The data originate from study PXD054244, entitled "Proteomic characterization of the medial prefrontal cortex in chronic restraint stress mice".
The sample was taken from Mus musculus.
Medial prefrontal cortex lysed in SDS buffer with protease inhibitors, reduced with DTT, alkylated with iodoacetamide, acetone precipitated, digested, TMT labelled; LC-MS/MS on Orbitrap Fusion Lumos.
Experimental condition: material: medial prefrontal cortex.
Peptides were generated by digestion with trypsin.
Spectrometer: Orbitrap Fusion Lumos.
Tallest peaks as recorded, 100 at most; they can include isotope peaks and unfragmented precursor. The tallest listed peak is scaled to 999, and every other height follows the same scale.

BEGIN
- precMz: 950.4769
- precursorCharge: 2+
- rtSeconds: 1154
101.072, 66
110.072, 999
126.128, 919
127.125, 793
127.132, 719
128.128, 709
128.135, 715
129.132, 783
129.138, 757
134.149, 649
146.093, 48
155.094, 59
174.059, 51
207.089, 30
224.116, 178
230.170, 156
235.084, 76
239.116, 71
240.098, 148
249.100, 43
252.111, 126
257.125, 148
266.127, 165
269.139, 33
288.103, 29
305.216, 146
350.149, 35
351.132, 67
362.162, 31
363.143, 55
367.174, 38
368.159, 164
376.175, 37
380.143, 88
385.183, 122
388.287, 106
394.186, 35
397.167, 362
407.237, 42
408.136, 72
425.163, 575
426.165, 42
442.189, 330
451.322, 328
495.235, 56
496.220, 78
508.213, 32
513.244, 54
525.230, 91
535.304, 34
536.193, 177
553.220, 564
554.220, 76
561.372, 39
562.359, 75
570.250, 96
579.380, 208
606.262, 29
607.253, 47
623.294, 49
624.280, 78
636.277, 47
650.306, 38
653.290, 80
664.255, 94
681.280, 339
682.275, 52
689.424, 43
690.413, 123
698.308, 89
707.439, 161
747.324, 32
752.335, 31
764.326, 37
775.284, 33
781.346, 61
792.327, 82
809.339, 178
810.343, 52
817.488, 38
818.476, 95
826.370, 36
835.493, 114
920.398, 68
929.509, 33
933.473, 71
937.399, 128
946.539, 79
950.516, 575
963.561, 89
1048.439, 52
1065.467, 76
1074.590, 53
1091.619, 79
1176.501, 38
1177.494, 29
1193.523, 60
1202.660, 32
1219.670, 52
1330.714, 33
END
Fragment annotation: 451.322 = y1 +K(+304.21), 579.380 = y2 +Q, 707.439 = y3 +Q, 835.493 = y4 +Q, 963.561 = y5 +Q, 1091.619 = y6 +Q, 1219.670 = y7 +Q, 174.059 = b1 +(+42.01)-M, 288.103 = b2 +N, 425.163 = b3 +H, 553.220 = b4 +Q, 681.280 = b5 +Q, 809.339 = b6 +Q, 937.399 = b7 +Q, 1065.467 = b8 +Q, 1193.523 = b9 +Q, 561.372 = y2-18, 562.359 = y2-17, 690.413 = y3-17, 817.488 = y4-18, 818.476 = y4-17, 946.539 = y5-17, 1074.590 = y6-17, 1202.660 = y7-17, 1330.714 = y8-17, 408.136 = b3-17, 536.193 = b4-17, 664.255 = b5-17, 1048.439 = b8-17, 1176.501 = b9-17, 397.167 = a3, 525.230 = a4, 653.290 = a5, 781.346 = a6, 224.116 = internal-NH-28, 252.111 = internal-NH, 257.125 = internal-QQ, 266.127 = internal-HQ, 385.183 = internal-QQQ, 394.186 = internal-HQQ, 513.244 = internal-QQQQ, 101.072 = immonium Q, 110.072 = immonium H, 305.216 = cleaved tag, 126.128 = tag reporter, 127.125 = tag reporter, 127.132 = tag reporter, 128.128 = tag reporter, 128.135 = tag reporter, 129.132 = tag reporter, 129.138 = tag reporter, 134.149 = tag reporter, 426.165 = b3 13C, 554.220 = b4 13C, 810.343 = b6 13C
Proposed sequence: (+42.01)-MNHQQQQQQQQK(+304.21) (0.99)
Molecular formula: C71[13C]7H127N25[15N]2O26S | Precursor mass error: +2.7 ppm | Matched intensity: 79% | Backbone bonds with an ion: 11 of 11 | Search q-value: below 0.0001 | Source protein: Ubiquitin carboxyl-terminal hydrolase 7 (Usp7, Q6A4J8) | Species: Mus musculus | Precursor neutral mass: 1898.939 Da | Order taken from the database: none